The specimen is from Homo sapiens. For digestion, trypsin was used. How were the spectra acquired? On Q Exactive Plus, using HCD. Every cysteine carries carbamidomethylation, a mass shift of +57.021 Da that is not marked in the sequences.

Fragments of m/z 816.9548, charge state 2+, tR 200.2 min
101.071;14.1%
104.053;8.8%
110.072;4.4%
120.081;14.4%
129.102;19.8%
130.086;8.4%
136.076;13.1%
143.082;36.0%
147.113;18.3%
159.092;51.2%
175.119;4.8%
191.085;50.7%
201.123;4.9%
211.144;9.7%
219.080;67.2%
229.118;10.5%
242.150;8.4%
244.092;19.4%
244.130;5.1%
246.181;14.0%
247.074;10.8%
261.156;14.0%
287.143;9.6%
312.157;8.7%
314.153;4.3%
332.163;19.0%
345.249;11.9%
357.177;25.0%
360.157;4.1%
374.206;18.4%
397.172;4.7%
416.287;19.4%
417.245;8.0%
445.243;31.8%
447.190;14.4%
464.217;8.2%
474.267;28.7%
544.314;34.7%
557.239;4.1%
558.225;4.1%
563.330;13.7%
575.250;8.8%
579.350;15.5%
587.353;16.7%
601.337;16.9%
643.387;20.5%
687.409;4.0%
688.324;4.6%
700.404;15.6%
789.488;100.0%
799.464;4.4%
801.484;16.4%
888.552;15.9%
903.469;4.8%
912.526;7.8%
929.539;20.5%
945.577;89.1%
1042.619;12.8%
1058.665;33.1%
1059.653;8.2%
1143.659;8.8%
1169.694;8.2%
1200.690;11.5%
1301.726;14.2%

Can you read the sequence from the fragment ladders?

Precursor m/z 816.9548, charge 2+, neutral mass 1631.895 Da.

y ladder, starting at 19.018 for water plus a proton, read from the C-terminus:
y1 147.113: +128.095 = K
y2 246.181: +99.068 = V
y3 345.249: +99.068 = V
y4 416.287: +71.038 = A
y5 579.350: +163.063 = Y
y7 789.488: +210.138 = possibly L/I + P
y8 888.552: +99.064 = V
y9 945.577: +57.025 = G
y10 1058.665: +113.088 = L/I
Gap from the last y ion to MH+: 574.24 = a gap that this step does not resolve

Series: b; read from: N-terminus; start: a proton (1.007):
b2 219.080: +218.073 = possibly A + M(+15.99), or M + S
b3 332.163: +113.083 = L/I
b4 447.190: +115.027 = D
b5 575.250: +128.060 = Q

Sequence with mass gaps: {218.073}LDQLGV{210.138}YAVVK. Leu and Ile weigh the same, so both are written L.

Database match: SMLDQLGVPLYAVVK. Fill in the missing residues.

218.073 = SM (calculated 218.073)
210.138 = PL (calculated 210.137)
Calculated mass 1631.896 Da; observed 1631.895 Da.

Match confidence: 0.99
Fragment assignments: {"immonium Q": 101.071, "immonium M": 104.053, "y1-H2O": 129.102, "y1-NH3": 130.086, "immonium Y": 136.076, "y1": 147.113, "a2": 191.085, "int(LD-CO)": 201.123, "int(PL)": 211.144, "b2": 219.080, "int(LD)": 229.118, "int(QL)": 242.150, "int(DQ)": 244.092, "y2": 246.181, "b3-H2O": 314.153, "b3": 332.163, "y3": 345.249, "int(LDQ)": 357.177, "int(MLD)": 360.157, "int(PLY)": 374.206, "y4": 416.287, "int(PLYA)": 445.243, "b4": 447.190, "int(PLYAV)": 544.314, "b5-H2O": 557.239, "b5-NH3": 558.225, "b5": 575.250, "y5": 579.350, "y7": 789.488, "y8": 888.552, "y9": 945.577, "y10": 1058.665, "y11-NH3": 1169.694}
Apparently also in the isolation window: MDWGTLQTILGGVNK, 2+, precursor 816.92. Ions: b2 247.074, y2 261.156, y4 417.245, y5 474.267, y6 587.353, y8 801.484, y9 929.539, y10 1042.619, y12 1200.690